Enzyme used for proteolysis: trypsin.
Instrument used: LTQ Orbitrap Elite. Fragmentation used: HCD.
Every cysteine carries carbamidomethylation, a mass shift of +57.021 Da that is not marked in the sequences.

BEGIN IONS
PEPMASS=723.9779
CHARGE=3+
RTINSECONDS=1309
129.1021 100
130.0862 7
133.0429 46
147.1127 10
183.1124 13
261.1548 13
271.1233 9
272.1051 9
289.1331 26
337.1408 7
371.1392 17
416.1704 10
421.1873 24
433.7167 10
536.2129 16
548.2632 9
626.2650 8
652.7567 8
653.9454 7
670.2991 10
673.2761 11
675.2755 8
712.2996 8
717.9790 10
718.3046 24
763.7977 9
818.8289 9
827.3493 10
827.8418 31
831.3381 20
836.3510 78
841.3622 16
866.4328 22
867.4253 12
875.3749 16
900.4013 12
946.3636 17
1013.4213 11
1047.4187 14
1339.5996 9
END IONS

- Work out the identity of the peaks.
  147.1127  y1 +K
261.1548  y2 +N
421.1873  y3 +C
536.2129  y4 +D
673.2761  y5 +H
337.1408  y5^2
831.3381  y7 +GT
416.1704  y7^2
946.3636  y8 +D
1047.4187  y9 +T
652.7567  y11^2 +PC
836.3510  y14^2 +PRN
900.4013  y15^2 +K
653.9454  y16^3 +C
371.1392  b3 +[Gln->pyro-Glu]-QVC
866.4328  b7
433.7167  b7^2
1339.5996  b11
670.2991  b11^2
875.3749  b15^2
129.1021  y1-H2O
130.0862  y1-NH3
827.3493  y14-H2O^2
827.8418  y14-NH3^2
183.1124  a2
717.9790  precursor-H2O^3
718.3046  precursor-NH3^3
289.1331  int. CK
133.0429  imm. C(cam)

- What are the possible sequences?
  1. [Gln->pyro-Glu]-QVCKPRNPCTDGTHDCNK (prob. 0.99)